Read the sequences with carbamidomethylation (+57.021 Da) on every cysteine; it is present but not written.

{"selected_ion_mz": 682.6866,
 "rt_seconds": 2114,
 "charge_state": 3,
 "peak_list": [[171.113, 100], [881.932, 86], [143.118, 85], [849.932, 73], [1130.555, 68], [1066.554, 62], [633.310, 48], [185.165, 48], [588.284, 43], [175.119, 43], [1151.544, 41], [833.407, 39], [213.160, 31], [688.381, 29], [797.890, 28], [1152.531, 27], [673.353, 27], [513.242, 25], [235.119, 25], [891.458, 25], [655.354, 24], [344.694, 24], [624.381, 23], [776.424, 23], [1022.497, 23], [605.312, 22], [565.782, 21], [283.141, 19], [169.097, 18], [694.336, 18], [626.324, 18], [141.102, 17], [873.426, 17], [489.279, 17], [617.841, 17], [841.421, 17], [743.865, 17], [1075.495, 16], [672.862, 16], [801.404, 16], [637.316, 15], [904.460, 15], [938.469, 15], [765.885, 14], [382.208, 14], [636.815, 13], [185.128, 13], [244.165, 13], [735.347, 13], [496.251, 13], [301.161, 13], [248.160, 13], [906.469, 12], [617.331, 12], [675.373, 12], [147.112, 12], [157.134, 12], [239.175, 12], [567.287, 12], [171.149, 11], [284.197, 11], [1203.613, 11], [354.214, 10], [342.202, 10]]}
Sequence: AVLPANVNHPESEPM[+15.9949]VIGR (0.90)
Formula: C88H144N26O28S | Share of listed intensity explained: 54% | Bond coverage: 8 of 18 | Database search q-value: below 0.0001 | Protein match: Phosphomethylpyrimidine synthase (thiC, Q0RSJ3) | Species: Frankia alni
Labelled peaks:
b2	171.113
y16^2+	881.932
a2	143.118
y16-64^2+	849.932
y10	1130.555
y10-64	1066.554
internal-PANVNH	633.310
y1	175.119
y15^2+	833.407
y6	688.381
y14^2+	797.890
y6^2+	344.694
y6-64	624.381
y10^2+	565.782
internal-PAN	283.141
y16-17^2+	873.426
y15-64^2+	801.404
y8	904.460
y17^2+	938.469
y14-64^2+	765.885
internal-PANV	382.208
internal-PANVN	496.251
y17-64^2+	906.469
b3	284.197
y11-64	1203.613

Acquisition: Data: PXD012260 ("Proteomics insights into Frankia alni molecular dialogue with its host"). The sample material stems from Frankia alni ACN14a. Experimental condition: strain: ACN14a. Enzyme used for proteolysis: trypsin. The spectra were recorded on Q Exactive.